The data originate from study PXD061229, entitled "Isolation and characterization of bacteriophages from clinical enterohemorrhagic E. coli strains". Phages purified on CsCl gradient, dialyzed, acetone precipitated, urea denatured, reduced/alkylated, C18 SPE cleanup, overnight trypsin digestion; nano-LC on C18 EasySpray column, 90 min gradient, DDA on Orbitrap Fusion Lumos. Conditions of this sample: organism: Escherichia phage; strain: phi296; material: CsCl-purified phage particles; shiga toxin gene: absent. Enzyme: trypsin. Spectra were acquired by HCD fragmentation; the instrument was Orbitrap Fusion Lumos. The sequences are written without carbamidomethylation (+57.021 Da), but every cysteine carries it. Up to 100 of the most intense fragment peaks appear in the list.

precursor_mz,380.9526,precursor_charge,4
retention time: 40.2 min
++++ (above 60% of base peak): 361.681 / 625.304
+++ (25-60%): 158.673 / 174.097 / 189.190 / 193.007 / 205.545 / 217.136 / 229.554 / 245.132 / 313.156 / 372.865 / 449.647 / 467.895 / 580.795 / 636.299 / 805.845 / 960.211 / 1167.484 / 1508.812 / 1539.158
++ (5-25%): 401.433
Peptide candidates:
#1 IMINDVLPPTHDR (confidence 0.90)
Formula: C66H109N19O20S | Calculated monoisotopic mass: 1519.7817 Da | Bonds covered: 3 of 12 | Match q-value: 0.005 | Measured neutral mass: 1519.781 Da | Order taken from the database: I1-M2, I3-L7, P9-R13
Labelled peaks:
217.136,a2
245.132,b2
313.156,y5²⁺
361.681,y6²⁺
625.304,y5